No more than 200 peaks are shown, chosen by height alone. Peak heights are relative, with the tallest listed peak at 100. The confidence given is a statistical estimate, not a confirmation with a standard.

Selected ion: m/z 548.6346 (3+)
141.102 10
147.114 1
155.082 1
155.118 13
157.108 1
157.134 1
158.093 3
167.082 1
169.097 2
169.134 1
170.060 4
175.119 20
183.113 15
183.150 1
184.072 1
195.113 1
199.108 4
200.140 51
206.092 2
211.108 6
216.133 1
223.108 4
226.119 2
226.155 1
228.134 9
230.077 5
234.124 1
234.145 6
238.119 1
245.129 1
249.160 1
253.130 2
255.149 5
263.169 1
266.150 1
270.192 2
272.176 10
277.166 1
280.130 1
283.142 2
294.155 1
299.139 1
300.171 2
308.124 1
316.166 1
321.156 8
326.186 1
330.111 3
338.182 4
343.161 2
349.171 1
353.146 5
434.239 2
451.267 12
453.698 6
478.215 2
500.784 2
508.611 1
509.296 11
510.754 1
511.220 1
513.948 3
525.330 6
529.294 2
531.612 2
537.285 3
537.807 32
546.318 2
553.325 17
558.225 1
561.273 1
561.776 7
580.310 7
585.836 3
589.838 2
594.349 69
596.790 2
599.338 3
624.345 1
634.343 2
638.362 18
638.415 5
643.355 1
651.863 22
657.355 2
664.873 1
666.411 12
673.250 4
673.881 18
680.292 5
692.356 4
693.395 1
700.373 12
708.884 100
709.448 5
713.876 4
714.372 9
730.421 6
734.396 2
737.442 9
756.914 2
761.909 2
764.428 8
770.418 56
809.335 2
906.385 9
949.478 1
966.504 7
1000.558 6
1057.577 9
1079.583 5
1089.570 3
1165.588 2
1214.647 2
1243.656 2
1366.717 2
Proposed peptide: NLNDLGPRALEIYR
Estimated probability: 0.99
Formula: C72H118N22O22 | Share of listed intensity explained: 52% | Cleavages seen: 11 of 13 | Source protein: Disintegrin and metalloproteinase domain-containing protein 8 (Adam8, Q05910) | Residues: 170-183 | Taxon: Mus musculus | Precursor neutral mass: 1642.882 Da | Order not shown by the fragments: N1-L2, P7-R8
Matched peaks: 155.082 is int(GP), 157.108 is y1-H2O, 158.093 is y1-NH3, 175.119 is y1, 200.140 is a2, 211.108 is b2-NH3, 228.134 is b2, 230.077 is int(ND), 321.156 is y2-NH3, 338.182 is y2, 343.161 is int(LND), 434.239 is y3-NH3, 451.267 is y3, 500.784 is y8-NH3++, 509.296 is y8++, 529.294 is y9-NH3++, 537.807 is y9++, 580.310 is y4, 585.836 is y10-NH3++, 594.349 is y10++, 643.355 is y11-NH3++, 651.863 is y11++, 693.395 is y5, 700.373 is y12-NH3++, 708.884 is y12++, 756.914 is y13-NH3++, 764.428 is y6, 1000.558 is y8-NH3, 1057.577 is y9-NH3

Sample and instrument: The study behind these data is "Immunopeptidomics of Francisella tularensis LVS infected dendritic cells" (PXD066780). The workflow contained no protease digestion step. The instrument was Q Exactive.